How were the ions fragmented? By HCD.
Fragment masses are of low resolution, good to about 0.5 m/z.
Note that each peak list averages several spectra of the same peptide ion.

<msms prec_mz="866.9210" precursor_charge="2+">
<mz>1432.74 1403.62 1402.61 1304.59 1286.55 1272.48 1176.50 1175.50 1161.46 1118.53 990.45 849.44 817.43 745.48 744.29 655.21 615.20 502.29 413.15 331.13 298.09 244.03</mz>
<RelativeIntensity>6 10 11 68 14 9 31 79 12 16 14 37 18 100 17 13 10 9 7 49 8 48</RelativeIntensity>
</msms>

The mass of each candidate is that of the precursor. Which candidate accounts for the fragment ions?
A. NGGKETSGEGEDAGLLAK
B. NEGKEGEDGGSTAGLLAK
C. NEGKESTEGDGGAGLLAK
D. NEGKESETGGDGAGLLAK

NEGKEGEDGGSTAGLLAK, listed as B.

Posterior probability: 0.99
Labelled peaks: 331.13: y3 | 817.43: y9 | 1118.53: y12 | 1175.50: y13 | 1304.59: y14 | 1432.74: y15 | 745.48: y16^2 | 244.03: b2 | 615.20: b6 | 744.29: b7 | 1161.46: b12 | 1402.61: b15 | 1286.55: y14-H2O | 1272.48: b14-NH3 | 1176.50: y13 13C | 1403.62: b15 13C